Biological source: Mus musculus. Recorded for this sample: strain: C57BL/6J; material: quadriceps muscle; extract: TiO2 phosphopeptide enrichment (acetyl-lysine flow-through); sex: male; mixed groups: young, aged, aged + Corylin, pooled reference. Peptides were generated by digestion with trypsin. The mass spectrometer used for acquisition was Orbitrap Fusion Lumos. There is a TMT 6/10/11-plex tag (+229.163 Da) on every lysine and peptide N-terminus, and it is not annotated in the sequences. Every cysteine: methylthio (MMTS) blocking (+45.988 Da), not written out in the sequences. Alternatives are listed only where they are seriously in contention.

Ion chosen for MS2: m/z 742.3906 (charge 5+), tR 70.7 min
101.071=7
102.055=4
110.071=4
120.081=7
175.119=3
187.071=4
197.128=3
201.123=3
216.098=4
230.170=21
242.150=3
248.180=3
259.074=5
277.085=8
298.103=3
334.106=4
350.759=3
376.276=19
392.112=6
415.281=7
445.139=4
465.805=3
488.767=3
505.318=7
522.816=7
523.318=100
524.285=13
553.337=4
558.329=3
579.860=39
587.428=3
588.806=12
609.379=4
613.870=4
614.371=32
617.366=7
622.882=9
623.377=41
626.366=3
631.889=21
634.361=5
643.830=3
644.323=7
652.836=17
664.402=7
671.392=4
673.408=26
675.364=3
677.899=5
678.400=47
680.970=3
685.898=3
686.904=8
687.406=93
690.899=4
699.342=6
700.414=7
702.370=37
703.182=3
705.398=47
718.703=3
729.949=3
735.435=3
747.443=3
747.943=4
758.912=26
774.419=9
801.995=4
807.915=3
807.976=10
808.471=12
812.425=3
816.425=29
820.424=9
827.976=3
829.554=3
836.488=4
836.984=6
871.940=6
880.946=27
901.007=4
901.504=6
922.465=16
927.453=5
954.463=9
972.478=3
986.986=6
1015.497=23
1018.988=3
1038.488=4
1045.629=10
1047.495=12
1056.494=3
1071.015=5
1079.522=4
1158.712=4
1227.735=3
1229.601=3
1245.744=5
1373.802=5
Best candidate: KLETDISQIQGEM[Oxidation]EDIVQEARN[Deamidated]AEEK
How sure: 0.99
Molecular formula: C148[13C]12H266N37[15N]3O57S
Mass error: -0.4 ppm
Explained intensity: 80%
Cleavages seen: 24 of 25
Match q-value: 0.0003
Observed mass: 3706.917 Da
Residues the ladder does not order: I9-Q10
Ion assignments: b5^2 523.318, b8^2 687.406, y4 705.398, b8-18^2 678.400, b7^2 623.377, b6^2 579.860, y10^2 702.370, b7-18^2 614.371, y12^2 816.425, y13^2 880.946, y11^2 758.912, y16-64^2 1015.497, whole tag 230.170, y1 376.276, y9^2 652.836, y14-64^2 922.465, y7^2 524.285, y16^2 1047.495, b10^2 isotope 808.471, y8^2 588.806, b5 1045.629, b10^2 807.976, y14^2 954.463, y5 820.424, internal-EM[Oxidation] 277.085, immonium Q 101.071, y9-17^2 644.323, b3^2 415.281, y2 505.318, b12^2 isotope 901.504, internal-M[Oxidation]ED 392.112, y13-18^2 871.940, b11^2 isotope 836.984, y15-64^2 986.986, y3 634.361, b8 1373.802, internal-EM[Oxidation]-18 259.074, b7 1245.744, b6 1158.712, immonium E 102.055, b12^2 901.007, internal-SQ 216.098, internal-GEM[Oxidation] 334.106, internal-GE 187.071, y16-18^2 1038.488, b11^2 836.488, y15^2 1018.988, internal-QI 242.150, b1 587.428, y6^2 488.767, y9-18^2 643.830, b2^2 350.759, b3 829.554, b9-17^2 735.435, y12-17^2 807.915, b7-18 1227.735, b11-17^2 827.976, internal-IS 201.123, b4^2 465.805